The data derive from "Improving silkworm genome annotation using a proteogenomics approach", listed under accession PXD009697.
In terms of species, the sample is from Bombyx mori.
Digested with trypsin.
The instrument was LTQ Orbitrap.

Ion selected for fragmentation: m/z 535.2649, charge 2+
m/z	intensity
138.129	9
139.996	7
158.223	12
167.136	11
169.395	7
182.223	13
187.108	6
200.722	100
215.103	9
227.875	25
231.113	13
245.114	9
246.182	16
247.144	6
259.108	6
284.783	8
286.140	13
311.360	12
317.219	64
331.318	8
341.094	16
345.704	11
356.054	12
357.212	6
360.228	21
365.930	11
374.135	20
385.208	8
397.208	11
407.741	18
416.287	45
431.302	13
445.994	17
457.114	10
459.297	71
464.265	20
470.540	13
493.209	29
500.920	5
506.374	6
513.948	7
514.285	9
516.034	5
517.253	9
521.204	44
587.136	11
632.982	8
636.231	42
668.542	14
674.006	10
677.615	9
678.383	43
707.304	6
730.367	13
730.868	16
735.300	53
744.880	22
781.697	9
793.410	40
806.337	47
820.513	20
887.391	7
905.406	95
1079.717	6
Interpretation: EFDFDVAVK
Probability: 0.99
Elemental formula: C50H72N10O16 | Precursor error: +2.3 ppm | Cleavages seen: 5 of 8 | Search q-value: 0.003 | Order not fixed by the main ion series: E1-F2, F4-D5, V8-K9
Labelled peaks:
187.108 DV-CO internal
215.103 DV internal
246.182 y2+
259.108 b2-H2O+
286.140 DVA internal
317.219 y3+
374.135 b3-H2O+
385.208 DVAV internal
397.208 y7++
416.287 y4+
514.285 y5-NH3+
521.204 b4-H2O+
636.231 b5-H2O+
678.383 y6+
735.300 b6-H2O+
793.410 y7+
806.337 b7-H2O+
905.406 b8-H2O+